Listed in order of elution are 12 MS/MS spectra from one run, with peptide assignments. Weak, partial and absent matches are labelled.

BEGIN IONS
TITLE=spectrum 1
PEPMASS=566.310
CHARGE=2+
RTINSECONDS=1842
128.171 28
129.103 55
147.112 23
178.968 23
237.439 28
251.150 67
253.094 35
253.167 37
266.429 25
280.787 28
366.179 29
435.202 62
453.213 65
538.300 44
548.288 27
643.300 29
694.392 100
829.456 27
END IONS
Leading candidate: unknown

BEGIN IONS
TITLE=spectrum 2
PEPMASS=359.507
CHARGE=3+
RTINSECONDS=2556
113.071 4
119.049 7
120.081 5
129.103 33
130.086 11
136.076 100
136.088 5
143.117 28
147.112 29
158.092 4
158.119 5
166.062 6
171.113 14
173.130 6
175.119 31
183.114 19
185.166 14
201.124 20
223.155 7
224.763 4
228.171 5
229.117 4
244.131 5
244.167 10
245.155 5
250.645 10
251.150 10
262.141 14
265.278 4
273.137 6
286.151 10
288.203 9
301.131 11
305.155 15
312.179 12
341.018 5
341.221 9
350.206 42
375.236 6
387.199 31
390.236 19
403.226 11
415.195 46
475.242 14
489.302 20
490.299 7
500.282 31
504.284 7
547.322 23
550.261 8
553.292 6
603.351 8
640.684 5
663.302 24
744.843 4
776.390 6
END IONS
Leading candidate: YHLGMYHR - moderate, 75%
Peak identities:
  175.119 y1
  312.179 y2
  475.242 y3
  663.302 y5
  776.390 y6
  305.155 y7 3+
  301.131 b2
  158.092 y1-NH3
  273.137 a2
  136.076 immonium Y

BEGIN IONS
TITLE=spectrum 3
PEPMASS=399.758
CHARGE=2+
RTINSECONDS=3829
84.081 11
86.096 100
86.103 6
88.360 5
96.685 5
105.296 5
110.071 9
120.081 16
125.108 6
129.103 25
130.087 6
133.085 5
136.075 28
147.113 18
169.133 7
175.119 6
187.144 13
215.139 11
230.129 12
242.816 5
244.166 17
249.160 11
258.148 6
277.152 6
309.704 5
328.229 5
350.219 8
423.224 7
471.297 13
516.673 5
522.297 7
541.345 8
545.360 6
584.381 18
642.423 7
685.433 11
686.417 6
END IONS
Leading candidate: LTLLNPK - moderate, 75%
Peak identities:
  147.113 y1
  244.166 y2
  471.297 y4
  584.381 y5
  685.433 y6
  215.139 b2
  328.229 b3
  129.103 y1-H2O
  130.087 y1-NH3
  187.144 a2
  84.081 immonium K-NH3
  86.096 immonium L/I

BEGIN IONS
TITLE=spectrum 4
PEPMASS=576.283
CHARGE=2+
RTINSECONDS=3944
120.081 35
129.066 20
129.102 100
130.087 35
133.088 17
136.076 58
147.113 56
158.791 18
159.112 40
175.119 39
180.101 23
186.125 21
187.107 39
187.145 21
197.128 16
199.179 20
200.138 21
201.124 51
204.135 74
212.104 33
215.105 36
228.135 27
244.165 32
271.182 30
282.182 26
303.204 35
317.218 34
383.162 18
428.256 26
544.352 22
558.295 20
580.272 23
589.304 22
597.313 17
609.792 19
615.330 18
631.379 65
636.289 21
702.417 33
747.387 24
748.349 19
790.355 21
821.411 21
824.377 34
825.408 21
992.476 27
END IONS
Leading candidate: not identified

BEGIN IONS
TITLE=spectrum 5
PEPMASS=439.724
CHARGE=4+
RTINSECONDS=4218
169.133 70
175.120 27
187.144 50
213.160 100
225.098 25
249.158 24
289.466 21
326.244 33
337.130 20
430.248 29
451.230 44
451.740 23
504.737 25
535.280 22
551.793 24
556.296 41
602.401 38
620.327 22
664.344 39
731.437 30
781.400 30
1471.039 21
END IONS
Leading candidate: SHLPTHLDPAMPFHR - strong, 90%
Peak identities:
  175.120 y1
  556.296 y4
  225.098 b2
  451.230 b8 2+
  535.280 b10 2+

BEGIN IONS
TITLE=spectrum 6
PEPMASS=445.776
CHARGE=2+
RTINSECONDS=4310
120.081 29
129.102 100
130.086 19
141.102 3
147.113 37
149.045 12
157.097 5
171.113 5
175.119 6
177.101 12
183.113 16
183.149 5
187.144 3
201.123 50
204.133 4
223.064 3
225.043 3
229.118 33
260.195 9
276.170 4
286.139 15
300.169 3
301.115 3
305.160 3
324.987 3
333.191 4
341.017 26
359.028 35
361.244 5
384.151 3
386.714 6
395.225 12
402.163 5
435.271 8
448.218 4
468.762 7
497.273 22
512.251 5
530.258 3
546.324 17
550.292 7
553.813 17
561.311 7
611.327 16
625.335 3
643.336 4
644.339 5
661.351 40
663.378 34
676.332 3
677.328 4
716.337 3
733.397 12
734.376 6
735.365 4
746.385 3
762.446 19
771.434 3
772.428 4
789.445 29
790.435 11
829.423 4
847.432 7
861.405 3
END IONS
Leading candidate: KVLDIFR - strong, 85%
Peak identities:
  175.119 y1
  435.271 y3
  550.292 y4
  663.378 y5
  762.446 y6
  305.160 y2-NH3
  120.081 immonium F
Another precursor seems to contribute: LDLGFKDGQTIK, charge 3, m/z 445.58; its peaks: y1 147.113, b2 229.118, y2 260.195, y3 361.244, y5 546.324, y6 661.351, y7 789.445

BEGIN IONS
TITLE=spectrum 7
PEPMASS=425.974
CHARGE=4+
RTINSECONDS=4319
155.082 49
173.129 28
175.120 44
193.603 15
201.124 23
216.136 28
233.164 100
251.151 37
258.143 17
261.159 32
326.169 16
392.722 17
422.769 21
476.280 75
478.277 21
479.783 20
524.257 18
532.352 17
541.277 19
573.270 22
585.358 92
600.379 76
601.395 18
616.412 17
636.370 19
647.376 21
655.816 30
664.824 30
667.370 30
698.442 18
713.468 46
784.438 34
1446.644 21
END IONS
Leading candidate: LFINNEWHDAVSKK - strong, 90%
Peak identities:
  532.352 y5
  647.376 y6
  784.438 y7
  392.722 y7 2+
  261.159 b2
  541.277 y9-H2O 2+
  655.816 y11-NH3 2+
  233.164 a2

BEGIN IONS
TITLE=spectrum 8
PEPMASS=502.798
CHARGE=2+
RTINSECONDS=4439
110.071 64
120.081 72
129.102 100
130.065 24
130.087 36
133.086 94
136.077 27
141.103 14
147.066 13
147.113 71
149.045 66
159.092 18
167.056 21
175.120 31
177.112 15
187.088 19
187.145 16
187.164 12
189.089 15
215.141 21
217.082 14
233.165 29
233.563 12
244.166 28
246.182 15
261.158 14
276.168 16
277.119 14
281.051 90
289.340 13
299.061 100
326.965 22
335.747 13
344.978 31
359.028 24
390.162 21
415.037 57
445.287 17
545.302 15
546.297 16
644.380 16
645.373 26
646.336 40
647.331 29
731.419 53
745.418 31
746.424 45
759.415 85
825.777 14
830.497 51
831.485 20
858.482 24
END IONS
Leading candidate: unknown

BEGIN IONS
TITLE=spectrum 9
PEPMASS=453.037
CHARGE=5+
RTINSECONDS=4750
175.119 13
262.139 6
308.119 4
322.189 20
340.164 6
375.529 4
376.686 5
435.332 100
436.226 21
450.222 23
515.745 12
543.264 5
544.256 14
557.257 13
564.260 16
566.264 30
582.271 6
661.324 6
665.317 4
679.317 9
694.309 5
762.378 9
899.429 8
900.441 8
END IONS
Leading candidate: unidentified

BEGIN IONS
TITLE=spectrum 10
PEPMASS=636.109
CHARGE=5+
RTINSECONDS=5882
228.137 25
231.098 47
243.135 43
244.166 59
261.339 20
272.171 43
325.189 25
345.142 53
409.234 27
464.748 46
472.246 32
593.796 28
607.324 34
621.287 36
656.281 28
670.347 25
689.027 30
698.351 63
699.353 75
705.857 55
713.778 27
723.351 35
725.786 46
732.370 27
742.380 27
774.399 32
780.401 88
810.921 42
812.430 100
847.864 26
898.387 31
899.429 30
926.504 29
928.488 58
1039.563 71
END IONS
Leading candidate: no peptide assigned

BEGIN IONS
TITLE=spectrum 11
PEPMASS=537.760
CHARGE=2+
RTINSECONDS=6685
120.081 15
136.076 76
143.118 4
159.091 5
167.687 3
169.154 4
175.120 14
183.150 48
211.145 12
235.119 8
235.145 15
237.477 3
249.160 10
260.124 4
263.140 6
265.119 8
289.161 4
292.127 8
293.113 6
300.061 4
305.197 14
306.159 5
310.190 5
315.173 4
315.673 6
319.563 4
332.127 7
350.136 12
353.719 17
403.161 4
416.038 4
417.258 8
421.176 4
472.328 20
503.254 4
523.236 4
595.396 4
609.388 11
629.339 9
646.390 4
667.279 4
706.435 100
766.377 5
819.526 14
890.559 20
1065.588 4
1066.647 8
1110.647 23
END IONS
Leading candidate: no confident match

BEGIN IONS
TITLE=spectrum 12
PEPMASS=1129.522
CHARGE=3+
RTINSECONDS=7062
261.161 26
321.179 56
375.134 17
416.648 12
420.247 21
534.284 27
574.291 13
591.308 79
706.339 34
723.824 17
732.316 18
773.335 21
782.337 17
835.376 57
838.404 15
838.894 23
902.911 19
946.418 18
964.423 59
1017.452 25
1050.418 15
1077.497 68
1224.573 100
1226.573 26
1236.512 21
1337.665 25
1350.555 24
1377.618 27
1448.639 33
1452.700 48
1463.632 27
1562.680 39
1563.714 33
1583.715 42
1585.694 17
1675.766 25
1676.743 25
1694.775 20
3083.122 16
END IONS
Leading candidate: VITNYFSAHDNDANLQMDIFLEEDGNVSSK - very strong, 99%
Peak identities:
  321.179 y3
  420.247 y4
  534.284 y5
  706.339 y7
  835.376 y8
  964.423 y9
  1077.497 y10
  1224.573 y11
  1337.665 y12
  1452.700 y13
  1583.715 y14
  591.308 b5
  1377.618 b12
  1448.639 b13
  1562.680 b14
  1675.766 b15
  838.404 b15 2+
  946.418 y9-H2O
  1694.775 y15-NH3
  574.291 b5-NH3
  773.335 b14-NH3 2+
  261.161 internal-IF
  375.134 internal-QMD

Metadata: organism=Mus musculus. Protease for the digest: trypsin. Fragmentation: HCD; instrument: Orbitrap Exploris 480.